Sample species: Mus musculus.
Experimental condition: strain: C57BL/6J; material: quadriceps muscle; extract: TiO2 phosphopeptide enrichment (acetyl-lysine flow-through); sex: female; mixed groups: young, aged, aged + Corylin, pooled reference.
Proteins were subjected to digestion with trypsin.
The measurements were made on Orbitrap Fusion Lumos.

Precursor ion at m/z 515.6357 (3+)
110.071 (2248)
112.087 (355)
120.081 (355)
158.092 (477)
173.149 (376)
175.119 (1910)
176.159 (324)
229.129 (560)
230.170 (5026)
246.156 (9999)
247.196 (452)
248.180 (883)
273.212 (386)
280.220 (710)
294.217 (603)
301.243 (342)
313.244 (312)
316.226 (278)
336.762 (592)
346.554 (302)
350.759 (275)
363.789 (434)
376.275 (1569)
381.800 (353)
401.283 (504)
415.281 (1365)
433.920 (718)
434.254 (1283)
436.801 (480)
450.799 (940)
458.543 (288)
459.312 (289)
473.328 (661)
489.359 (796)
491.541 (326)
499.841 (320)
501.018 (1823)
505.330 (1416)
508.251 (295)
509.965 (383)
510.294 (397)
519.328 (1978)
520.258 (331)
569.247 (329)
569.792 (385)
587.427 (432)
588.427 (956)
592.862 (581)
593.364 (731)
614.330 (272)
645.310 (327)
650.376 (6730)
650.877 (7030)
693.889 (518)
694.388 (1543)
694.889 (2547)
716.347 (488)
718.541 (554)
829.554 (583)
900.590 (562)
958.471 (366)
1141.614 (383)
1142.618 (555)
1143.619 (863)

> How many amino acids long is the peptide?
The peptide has 9 residues.

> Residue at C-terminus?
Arginine (R)

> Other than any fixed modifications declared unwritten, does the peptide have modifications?
Yes (a TMT 6/10/11-plex tag on the N-terminus and a TMT 6/10/11-plex tag on K1).

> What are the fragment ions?
175.12: y1 +R, 246.16: y2 +A, 508.25: y4 +FD, 645.31: y5 +H, 716.35: y6 +A, 958.47: y8 +IE, 587.43: b1 +(+229.16)-K(+229.16), 294.22: b1(2+), 350.76: b2(2+) +I, 829.55: b3 +E, 415.28: b3(2+), 900.59: b4 +A, 450.80: b4(2+), 519.33: b5(2+) +H, 592.86: b6(2+) +F, 650.38: b7(2+) +D, 158.09: y1-NH3, 229.13: y2-NH3, 509.97: precursor-NH3(3+), 110.07: immonium H, 112.09: immonium R-NH3, 120.08: immonium F, 230.17: whole tag, 593.36: b6(2+) 13C, 650.88: b7(2+) 13C

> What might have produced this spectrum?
{"(+229.16)-K(+229.16)IEAHFDAR": 0.99}